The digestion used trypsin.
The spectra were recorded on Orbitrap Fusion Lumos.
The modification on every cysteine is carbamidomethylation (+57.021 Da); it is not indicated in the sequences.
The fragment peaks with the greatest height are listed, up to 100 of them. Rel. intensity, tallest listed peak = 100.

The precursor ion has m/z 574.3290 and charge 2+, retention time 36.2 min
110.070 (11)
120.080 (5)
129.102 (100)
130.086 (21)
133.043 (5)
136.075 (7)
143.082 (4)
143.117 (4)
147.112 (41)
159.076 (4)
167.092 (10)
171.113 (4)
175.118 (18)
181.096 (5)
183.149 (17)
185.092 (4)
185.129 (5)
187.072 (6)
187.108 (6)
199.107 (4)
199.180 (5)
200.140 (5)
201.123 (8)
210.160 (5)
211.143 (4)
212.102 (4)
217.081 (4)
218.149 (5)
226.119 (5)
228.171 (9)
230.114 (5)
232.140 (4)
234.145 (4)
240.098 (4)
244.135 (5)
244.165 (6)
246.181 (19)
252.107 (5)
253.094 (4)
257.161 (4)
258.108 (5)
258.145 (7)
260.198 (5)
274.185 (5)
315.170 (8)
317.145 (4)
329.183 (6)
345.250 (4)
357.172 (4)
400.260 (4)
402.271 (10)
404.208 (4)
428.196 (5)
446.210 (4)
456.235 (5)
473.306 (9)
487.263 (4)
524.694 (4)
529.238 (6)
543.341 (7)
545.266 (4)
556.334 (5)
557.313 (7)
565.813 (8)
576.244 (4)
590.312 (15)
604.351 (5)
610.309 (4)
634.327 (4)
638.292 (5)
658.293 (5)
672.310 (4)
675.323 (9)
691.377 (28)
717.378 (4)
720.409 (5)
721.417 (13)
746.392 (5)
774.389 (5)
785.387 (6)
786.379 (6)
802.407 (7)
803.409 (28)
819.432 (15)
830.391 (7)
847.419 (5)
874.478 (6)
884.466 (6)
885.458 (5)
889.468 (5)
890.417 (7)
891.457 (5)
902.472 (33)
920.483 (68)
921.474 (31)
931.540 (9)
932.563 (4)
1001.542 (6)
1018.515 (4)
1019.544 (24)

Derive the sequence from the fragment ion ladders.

Precursor at m/z 574.3290 and 2+, hence neutral mass 1146.643 Da.

Stepping through the y ions from the C-terminus, beginning from water plus a proton (19.018):
y1 147.112: +128.094 = K
y2 246.181: +99.069 = V
y3 345.250: +99.069 = V
y4 402.271: +57.021 = G
y5 473.306: +71.035 = A
y6 604.351: +131.045 = M
y7 691.377: +87.026 = S
y8 819.432: +128.055 = Q
y9 920.483: +101.051 = T
y10 1019.544: +99.061 = V
Delta mass, final y ion to intact peptide (MH+): 128.11 = K

b ladder, starting at 1.007 for a proton, read from the N-terminus:
b2 228.171: +227.164 = a gap that may be K + V (this step gives no order)
b? 746.392: +518.221 = a gap (residues unknown)
b? 803.409: +57.017 = G
b? 902.472: +99.063 = V
b? 1001.542: +99.070 = V
The whole peptide (MH+ - H2O) lies 128.10 above the last b ion, matching K

The spectrum matches KVTQSMAGVVK, whose calculated mass is 1146.643 Da.

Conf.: very high, 99%
Labelled peaks: 129.102 (y_1-H2O) | 920.483 (y_9) | 147.112 (y_1) | 902.472 (b_9) | 803.409 (b_8) | 691.377 (y_7) | 1019.544 (y_10) | 130.086 (y_1-NH3) | 246.181 (y_2) | 819.432 (y_8) | 402.271 (y_4) | 228.171 (b_2) | 473.306 (y_5) | 565.813 (prec-NH3++) | 201.123 (int(VT)) | 802.407 (y_8-NH3) | 329.183 (int(VTQ)) | 785.387 (b_8-H2O) | 874.478 (a_9) | 786.379 (b_8-NH3) | 1001.542 (b_10) | 884.466 (b_9-H2O) | 230.114 (int(TQ)) | 210.160 (b_2-H2O) | 746.392 (b_7) | 885.458 (b_9-NH3) | 604.351 (y_6) | 211.143 (b_2-NH3) | 212.102 (int(TQ-H2O)) | 317.145 (int(TQS)) | 345.250 (y_3)